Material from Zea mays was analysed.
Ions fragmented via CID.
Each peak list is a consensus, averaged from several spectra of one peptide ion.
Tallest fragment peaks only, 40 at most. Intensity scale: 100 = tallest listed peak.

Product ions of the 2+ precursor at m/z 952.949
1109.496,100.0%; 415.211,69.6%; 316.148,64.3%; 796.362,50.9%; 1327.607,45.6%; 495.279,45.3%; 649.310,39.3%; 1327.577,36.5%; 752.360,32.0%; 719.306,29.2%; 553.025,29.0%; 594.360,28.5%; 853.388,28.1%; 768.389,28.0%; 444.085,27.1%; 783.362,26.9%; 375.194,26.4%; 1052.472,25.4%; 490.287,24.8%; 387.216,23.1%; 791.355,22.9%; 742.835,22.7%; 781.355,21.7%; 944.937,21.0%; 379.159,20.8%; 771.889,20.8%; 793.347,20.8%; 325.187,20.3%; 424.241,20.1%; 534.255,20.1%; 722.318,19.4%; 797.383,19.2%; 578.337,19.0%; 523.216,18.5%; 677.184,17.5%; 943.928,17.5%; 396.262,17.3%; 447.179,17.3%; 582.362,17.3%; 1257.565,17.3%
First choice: SIDVYAFGVYADDNDLK
Estimated confidence: 0.90
Modified residues: none
Share of listed intensity explained: 47%
Marked peaks: b3 at 316.148, int AFGV at 375.194, a4 at 387.216, b4 at 415.211, b6 at 649.310, y6 at 719.306, a7 at 768.389, b7 at 796.362, b8 at 853.388, p-18(2+) at 943.928, y9 at 1052.472, y10 at 1109.496, y12 at 1327.607